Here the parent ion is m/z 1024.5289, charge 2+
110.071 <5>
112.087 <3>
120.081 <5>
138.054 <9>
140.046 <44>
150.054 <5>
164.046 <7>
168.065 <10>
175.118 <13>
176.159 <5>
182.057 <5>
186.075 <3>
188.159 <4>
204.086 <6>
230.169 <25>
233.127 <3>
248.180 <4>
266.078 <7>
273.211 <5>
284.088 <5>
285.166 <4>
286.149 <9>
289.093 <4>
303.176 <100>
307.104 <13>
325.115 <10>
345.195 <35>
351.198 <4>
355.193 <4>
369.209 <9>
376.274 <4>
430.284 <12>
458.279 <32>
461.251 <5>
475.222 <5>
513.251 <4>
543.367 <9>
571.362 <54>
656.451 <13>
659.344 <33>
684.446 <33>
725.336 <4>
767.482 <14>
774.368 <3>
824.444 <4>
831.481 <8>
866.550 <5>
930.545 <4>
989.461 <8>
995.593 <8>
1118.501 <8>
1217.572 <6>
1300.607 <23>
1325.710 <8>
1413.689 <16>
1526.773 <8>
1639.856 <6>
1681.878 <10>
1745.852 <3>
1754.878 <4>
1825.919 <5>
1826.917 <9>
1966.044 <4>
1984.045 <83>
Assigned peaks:
* 175.12 = y1
* 303.18 = y2
* 475.22 = y4
* 659.34 = y6
* 774.37 = y7
* 989.46 = y9
* 1118.50 = y10
* 1217.57 = y11
* 345.20 = b1
* 458.28 = b2
* 571.36 = b3
* 684.45 = b4
* 831.48 = b5
* 930.55 = b6
* 285.17 = y2-H2O
* 286.15 = y2-NH3
* 1300.61 = y12-CH4SO
* 1413.69 = y13-CH4SO
* 1526.77 = y14-CH4SO
* 1639.86 = y15-CH4SO
* 767.48 = b5-CH4SO
* 866.55 = b6-CH4SO
* 995.59 = b7-CH4SO
* 1325.71 = b10-CH4SO
* 1681.88 = b14-CH4SO
* 430.28 = a2
* 543.37 = a3
* 656.45 = a4
* 112.09 = imm R-NH3
* 230.17 = whole tag
Top hit: [TMT6plex]-DLLIM[Oxidation]VENTDAIGDQR, 99%
Modified residues: a TMT 6/10/11-plex tag on the N-terminus and oxidation on M5
Chemical formula: C83[13C]4H147N22[15N]O31S
Monoisotopic mass: 2047.0459 Da
Matched intensity: 63%
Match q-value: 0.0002

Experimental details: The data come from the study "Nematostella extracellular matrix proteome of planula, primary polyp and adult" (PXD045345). Taxonomy: Nematostella vectensis. The sample: material: decellularized mesoglea (extracellular matrix). Digestion: trypsin. Spectra were acquired on Q Exactive.